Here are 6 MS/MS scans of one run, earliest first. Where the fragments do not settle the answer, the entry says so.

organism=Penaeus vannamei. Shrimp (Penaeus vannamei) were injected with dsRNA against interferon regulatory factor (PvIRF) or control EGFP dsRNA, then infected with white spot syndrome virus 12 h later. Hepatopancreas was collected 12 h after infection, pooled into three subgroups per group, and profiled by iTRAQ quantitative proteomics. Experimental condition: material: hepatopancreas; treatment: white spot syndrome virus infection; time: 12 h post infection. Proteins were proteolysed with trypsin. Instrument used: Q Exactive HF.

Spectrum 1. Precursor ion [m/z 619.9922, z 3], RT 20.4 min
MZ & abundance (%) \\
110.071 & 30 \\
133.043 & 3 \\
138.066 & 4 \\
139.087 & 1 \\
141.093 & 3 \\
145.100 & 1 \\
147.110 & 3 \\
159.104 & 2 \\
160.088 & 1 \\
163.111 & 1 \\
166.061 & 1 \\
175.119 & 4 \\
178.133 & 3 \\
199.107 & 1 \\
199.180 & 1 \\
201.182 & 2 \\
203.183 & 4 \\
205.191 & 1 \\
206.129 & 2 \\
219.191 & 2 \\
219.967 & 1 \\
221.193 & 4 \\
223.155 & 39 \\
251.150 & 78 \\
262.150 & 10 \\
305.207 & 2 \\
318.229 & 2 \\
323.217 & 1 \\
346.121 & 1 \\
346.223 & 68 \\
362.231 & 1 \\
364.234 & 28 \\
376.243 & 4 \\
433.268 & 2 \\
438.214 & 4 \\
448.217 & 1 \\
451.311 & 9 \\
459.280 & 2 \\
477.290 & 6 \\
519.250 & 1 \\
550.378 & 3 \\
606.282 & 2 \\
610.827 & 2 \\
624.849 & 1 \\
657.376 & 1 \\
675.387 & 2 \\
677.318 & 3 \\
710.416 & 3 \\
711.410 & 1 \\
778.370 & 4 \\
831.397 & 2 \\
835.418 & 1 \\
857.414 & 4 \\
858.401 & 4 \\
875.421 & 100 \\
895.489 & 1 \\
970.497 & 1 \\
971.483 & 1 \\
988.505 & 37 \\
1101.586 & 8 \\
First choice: (itraq8)-ATPTC(cam)QGQC(cam)VK(itraq8)
P(correct): 90%
Share of listed intensity explained: 7%
Backbone bonds with an ion: 7 of 10
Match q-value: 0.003
Precursor neutral mass: 1856.955 Da
Peaks accounted for: 133.04 = immonium C(cam), 305.21 = cleaved tag, 376.24 = b1, 451.31 = y1, 459.28 = b2-H2O, 477.29 = b2, 550.38 = y2, 657.38 = b4-H2O, 675.39 = b4, 835.42 = b5, 895.49 = y5

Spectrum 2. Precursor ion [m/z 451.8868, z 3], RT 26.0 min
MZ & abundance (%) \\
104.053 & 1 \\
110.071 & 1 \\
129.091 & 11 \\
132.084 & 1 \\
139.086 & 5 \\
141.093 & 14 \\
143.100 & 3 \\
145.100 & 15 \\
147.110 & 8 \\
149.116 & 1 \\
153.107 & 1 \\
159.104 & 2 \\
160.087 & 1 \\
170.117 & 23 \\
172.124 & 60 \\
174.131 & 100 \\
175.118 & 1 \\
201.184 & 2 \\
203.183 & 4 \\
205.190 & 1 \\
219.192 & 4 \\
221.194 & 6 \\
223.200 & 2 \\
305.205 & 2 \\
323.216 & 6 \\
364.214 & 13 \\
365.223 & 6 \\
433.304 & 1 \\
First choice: (itraq8)-SAMDDFHAR
P(correct): 30%
Competing matches: something else (70%)
Precursor neutral mass: 1352.639 Da
Peaks accounted for: 104.05 = immonium M, 110.07 = immonium H, 175.12 = y1

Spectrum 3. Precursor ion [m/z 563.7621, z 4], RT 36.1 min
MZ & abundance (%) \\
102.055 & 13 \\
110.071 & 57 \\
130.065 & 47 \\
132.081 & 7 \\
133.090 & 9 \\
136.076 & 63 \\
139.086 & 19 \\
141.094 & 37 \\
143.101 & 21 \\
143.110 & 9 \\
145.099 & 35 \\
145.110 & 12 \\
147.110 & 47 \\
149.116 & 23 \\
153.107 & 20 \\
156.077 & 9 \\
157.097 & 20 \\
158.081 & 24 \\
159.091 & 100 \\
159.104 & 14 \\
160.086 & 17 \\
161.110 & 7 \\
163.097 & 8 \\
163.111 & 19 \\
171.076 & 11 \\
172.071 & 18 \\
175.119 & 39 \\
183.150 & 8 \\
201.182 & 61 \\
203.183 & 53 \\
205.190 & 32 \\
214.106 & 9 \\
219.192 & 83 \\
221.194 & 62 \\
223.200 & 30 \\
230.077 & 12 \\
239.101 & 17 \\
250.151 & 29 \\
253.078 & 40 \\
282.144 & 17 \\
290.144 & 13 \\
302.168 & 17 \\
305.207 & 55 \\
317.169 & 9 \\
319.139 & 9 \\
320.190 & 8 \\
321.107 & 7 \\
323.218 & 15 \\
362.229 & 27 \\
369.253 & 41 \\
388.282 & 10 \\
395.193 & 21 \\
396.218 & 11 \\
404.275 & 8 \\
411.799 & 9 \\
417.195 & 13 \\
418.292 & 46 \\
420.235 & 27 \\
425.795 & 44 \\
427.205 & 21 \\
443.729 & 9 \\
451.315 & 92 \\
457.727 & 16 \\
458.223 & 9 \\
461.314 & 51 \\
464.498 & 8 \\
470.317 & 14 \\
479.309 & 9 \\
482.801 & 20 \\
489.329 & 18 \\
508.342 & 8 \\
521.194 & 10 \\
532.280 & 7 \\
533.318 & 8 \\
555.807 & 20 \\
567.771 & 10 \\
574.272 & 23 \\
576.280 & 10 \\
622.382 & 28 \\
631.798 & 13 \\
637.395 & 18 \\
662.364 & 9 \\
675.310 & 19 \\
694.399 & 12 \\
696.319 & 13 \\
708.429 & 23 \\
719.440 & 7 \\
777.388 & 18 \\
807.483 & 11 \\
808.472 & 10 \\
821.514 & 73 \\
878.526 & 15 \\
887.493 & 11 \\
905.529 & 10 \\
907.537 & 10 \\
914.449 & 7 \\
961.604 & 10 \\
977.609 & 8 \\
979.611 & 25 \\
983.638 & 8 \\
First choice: (itraq8)-DLEDHYGQEWTFHDR
P(correct): 99%
Share of listed intensity explained: 21%
Backbone bonds with an ion: 13 of 14
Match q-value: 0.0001
Precursor neutral mass: 2251.019 Da
Peaks accounted for: 102.06 = immonium E, 110.07 = immonium H, 136.08 = immonium Y, 159.09 = immonium W, 175.12 = y1, 214.11 = y3²⁺, 290.14 = y2, 420.24 = b1, 427.21 = y3, 457.73 = b5²⁺, 533.32 = b2, 567.77 = b7²⁺, 574.27 = y4, 631.80 = b8²⁺, 662.36 = b3, 675.31 = y5, 696.32 = b9²⁺, 777.39 = b4, 914.45 = b5

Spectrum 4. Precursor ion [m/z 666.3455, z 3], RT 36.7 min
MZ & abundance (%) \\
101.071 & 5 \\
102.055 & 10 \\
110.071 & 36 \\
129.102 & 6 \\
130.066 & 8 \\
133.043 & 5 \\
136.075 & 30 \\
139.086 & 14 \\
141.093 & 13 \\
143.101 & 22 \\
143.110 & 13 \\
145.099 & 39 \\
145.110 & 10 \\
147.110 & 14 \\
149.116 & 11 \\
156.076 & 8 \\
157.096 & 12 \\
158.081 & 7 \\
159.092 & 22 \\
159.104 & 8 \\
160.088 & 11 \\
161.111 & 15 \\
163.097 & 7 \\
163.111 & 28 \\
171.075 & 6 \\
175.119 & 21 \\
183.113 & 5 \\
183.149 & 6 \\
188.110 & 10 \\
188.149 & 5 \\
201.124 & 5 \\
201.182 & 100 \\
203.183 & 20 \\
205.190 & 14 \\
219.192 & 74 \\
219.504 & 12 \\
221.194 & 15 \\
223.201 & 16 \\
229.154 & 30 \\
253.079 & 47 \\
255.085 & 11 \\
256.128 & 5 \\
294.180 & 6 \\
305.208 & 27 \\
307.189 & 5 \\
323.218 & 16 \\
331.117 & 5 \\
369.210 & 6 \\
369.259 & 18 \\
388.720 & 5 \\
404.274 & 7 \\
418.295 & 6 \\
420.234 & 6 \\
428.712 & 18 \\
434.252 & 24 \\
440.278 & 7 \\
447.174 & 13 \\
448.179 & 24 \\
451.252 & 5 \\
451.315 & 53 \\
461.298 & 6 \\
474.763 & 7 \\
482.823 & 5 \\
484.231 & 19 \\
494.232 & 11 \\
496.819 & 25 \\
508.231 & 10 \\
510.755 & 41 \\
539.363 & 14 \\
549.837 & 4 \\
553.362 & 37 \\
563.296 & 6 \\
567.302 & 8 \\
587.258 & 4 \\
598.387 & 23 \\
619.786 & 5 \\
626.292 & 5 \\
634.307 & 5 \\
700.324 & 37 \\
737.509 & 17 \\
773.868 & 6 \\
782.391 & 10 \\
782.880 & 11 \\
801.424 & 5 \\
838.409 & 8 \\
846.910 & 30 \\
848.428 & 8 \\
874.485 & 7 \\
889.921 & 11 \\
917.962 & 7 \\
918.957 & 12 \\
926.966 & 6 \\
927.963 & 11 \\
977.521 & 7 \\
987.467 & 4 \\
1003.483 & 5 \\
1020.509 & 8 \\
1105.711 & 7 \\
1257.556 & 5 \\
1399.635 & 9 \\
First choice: (itraq8)-EWREDYTN(deam)FK(itraq8)
P(correct): 95%
Share of listed intensity explained: 20%
Backbone bonds with an ion: 5 of 9
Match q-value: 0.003
Precursor neutral mass: 1996.015 Da
Peaks accounted for: 102.06 = immonium E, 136.08 = immonium Y, 159.09 = immonium W, 388.72 = b3²⁺, 434.25 = b1, 451.32 = y1, 510.76 = b5²⁺, 598.39 = y2, 634.31 = b7-NH3²⁺, 700.32 = b8²⁺, 773.87 = b9²⁺, 782.39 = y9²⁺, 977.52 = y5, 1003.48 = b5-NH3, 1020.51 = b5, 1399.64 = b8

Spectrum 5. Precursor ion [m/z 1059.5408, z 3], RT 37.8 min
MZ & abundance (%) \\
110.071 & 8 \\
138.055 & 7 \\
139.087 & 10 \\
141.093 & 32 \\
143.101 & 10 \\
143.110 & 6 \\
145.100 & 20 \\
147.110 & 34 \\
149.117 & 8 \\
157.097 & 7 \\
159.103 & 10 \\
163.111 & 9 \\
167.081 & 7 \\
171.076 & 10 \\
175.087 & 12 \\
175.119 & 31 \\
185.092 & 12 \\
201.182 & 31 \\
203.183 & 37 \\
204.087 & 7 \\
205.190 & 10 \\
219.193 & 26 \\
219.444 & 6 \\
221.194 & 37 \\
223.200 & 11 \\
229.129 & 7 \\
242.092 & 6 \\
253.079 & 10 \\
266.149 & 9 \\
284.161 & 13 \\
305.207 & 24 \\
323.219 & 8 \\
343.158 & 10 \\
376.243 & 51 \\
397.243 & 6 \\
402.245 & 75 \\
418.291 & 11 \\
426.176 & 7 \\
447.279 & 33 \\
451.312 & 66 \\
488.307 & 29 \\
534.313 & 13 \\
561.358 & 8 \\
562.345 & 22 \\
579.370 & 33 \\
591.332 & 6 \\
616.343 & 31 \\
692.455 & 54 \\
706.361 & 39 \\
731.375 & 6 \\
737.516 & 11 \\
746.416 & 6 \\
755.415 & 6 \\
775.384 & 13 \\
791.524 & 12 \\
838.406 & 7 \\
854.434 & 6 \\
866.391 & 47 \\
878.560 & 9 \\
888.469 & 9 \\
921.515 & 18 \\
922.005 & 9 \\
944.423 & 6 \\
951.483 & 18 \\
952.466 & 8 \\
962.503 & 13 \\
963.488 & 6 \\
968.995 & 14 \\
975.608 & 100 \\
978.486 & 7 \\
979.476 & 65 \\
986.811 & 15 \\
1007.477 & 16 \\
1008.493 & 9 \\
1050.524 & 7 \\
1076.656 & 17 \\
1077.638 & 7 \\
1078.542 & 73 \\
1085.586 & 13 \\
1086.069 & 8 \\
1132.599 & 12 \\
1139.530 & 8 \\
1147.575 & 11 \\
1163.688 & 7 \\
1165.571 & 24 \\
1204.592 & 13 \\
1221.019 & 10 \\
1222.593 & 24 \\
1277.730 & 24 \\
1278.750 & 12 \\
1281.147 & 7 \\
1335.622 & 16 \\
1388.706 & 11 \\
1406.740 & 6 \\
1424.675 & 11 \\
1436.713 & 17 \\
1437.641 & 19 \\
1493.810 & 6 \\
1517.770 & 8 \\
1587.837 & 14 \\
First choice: (itraq8)-K(itraq8)YGGQFPSRPDNVDFEDVDGVAR
P(correct): 90%
Share of listed intensity explained: 13%
Backbone bonds with an ion: 7 of 22
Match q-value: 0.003
Precursor neutral mass: 3175.601 Da
Peaks accounted for: 175.12 = y1, 229.13 = y2-NH3, 402.25 = y4, 616.34 = y6, 731.38 = y7, 737.52 = b1, 921.52 = b11²⁺, 1007.48 = y9, 1085.59 = b14²⁺, 1281.15 = b17²⁺, 1335.62 = y12

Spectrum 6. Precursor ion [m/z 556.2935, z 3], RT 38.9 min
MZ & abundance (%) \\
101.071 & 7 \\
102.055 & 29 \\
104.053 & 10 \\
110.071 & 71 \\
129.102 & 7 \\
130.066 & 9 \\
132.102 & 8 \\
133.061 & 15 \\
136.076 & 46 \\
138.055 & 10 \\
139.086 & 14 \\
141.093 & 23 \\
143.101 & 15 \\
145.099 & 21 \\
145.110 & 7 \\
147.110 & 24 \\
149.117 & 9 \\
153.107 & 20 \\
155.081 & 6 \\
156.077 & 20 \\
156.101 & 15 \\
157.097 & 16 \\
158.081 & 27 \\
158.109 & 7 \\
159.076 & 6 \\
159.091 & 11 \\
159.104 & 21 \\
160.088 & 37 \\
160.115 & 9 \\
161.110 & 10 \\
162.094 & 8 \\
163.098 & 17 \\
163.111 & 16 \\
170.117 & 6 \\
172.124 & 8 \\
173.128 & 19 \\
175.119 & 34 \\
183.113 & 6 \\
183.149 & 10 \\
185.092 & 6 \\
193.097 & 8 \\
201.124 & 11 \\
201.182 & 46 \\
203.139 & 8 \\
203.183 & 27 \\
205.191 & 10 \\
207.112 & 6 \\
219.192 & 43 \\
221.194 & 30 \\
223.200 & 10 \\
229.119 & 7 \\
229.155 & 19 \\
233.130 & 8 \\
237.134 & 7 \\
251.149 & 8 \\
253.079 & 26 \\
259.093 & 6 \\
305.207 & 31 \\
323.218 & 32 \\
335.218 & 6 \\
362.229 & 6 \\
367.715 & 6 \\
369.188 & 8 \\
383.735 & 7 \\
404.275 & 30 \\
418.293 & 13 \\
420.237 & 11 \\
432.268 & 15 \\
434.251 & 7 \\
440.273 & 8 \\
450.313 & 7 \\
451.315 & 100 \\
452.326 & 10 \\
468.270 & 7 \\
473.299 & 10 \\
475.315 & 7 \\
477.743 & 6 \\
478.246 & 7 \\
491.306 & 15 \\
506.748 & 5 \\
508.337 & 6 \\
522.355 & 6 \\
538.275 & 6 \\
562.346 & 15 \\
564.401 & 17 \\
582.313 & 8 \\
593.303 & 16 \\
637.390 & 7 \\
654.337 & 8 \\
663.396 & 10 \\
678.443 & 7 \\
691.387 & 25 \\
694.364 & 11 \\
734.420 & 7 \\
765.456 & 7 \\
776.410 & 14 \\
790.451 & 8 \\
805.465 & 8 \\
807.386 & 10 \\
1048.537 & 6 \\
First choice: (itraq8)-VSAEVEEHLHVN
P(correct): 85%
Competing matches: something else (15%)
Share of listed intensity explained: 20%
Backbone bonds with an ion: 9 of 11
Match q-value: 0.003
Precursor neutral mass: 1665.859 Da
Peaks accounted for: 102.06 = immonium E, 110.07 = immonium H, 133.06 = y1, 233.13 = y4-NH3²⁺, 305.21 = cleaved tag, 369.19 = y3, 404.28 = b1, 473.30 = b2-H2O, 491.31 = b2, 562.35 = b3, 593.30 = b8²⁺, 663.40 = a4, 691.39 = b4, 790.45 = b5, 1048.54 = b7